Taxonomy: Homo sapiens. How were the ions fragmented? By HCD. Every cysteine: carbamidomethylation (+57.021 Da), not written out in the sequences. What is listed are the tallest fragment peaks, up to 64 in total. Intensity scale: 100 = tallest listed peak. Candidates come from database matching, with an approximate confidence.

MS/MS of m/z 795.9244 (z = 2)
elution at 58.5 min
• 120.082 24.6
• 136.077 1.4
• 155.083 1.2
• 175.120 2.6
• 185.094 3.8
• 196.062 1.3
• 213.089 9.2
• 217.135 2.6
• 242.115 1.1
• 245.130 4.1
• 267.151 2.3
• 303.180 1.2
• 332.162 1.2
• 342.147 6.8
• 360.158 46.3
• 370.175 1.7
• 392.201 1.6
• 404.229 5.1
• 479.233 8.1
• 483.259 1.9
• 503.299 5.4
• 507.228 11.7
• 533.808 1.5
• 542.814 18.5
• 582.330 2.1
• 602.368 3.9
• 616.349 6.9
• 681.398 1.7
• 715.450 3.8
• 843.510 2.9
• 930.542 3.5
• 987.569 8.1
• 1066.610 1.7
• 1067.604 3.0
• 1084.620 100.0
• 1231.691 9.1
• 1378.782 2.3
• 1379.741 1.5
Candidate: DPFFPGSQLVVTQR
Estimated probability: 0.99
Mods: none
Chemical formula: C73H111N19O21
Theoretical neutral mass: 1589.8202 Da
Precursor error: +8.8 ppm
Intensity explained: 96%
Source protein: Doublecortin domain-containing protein 2B (DCDC2B, A2VCK2)
Location: 18-31
Protein's organism: Homo sapiens
Observed mass: 1589.834 Da
Explained peaks:
• 120.082 24.6 <Imm-F>
• 136.077 1.4 <none>
• 155.083 1.2 <PG internal>
• 175.120 2.6 <y1+>
• 185.094 3.8 <a2+>
• 196.062 1.3 <none>
• 213.089 9.2 <b2+>
• 217.135 2.6 <PF-CO internal>
• 242.115 1.1 <PGS internal>
• 245.130 4.1 <PF internal>
• 267.151 2.3 <none>
• 303.180 1.2 <y2+>
• 332.162 1.2 <a3+>
• 342.147 6.8 <b3-H2O+>
• 360.158 46.3 <b3+>
• 370.175 1.7 <PGSQ internal>
• 392.201 1.6 <PFF internal>
• 404.229 5.1 <y3+>
• 479.233 8.1 <a4+>
• 483.259 1.9 <PGSQL internal>
• 503.299 5.4 <y4+>
• 507.228 11.7 <b4+>
• 533.808 1.5 <y10-H2O++>
• 542.814 18.5 <y10++>
• 582.330 2.1 <PGSQLV internal>
• 602.368 3.9 <y5+>
• 616.349 6.9 <y11++>
• 681.398 1.7 <none>
• 715.450 3.8 <y6+>
• 843.510 2.9 <y7+>
• 930.542 3.5 <y8+>
• 987.569 8.1 <y9+>
• 1066.610 1.7 <y10-H2O+>
• 1067.604 3.0 <none>
• 1084.620 100.0 <y10+>
• 1231.691 9.1 <y11+>
• 1378.782 2.3 <none>
• 1379.741 1.5 <none>